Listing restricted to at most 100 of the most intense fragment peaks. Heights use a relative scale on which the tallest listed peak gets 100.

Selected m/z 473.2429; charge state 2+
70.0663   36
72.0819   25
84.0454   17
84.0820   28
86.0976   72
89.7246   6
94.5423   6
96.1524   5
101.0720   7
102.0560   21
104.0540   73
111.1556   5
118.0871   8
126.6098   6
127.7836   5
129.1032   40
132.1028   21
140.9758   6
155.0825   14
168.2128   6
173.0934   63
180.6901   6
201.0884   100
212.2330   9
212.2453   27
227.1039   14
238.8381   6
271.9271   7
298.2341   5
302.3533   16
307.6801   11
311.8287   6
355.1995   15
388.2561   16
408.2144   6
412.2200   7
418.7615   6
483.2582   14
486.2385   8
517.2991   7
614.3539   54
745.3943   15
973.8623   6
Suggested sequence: AEMPEKGAL
Confidence: 0.99
PTMs: none | Chemical formula: C40H68N10O14S | Mass error: +8.0 ppm | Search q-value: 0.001 | Protein: Zinc finger protein 286A (ZNF286A, Q9HBT8) | Order taken from the database: A1-E2, K6-A8
Identified fragments:
* 70.0663 = imm P
* 84.0454 = imm E-H2O
* 84.0820 = imm K-NH3
* 86.0976 = imm L/I
* 102.0560 = imm E
* 104.0540 = imm M
* 132.1028 = y1+
* 173.0934 = a2+
* 201.0884 = b2+
* 227.1039 = PE internal
* 307.6801 = y6++
* 355.1995 = PEK internal
* 388.2561 = y4+
* 412.2200 = PEKG internal
* 483.2582 = PEKGA internal
* 486.2385 = MPEK internal
* 517.2991 = y5+
* 614.3539 = y6+
* 745.3943 = y7+

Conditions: Taxon: Homo sapiens. Sample conditions: strain: HAP1; material: cultured cells; extract: HLA class I immunopeptides (W6/32 immunoprecipitation). Prep note: protease digestion skipped. Fragmentation: HCD; instrument: Q Exactive HF.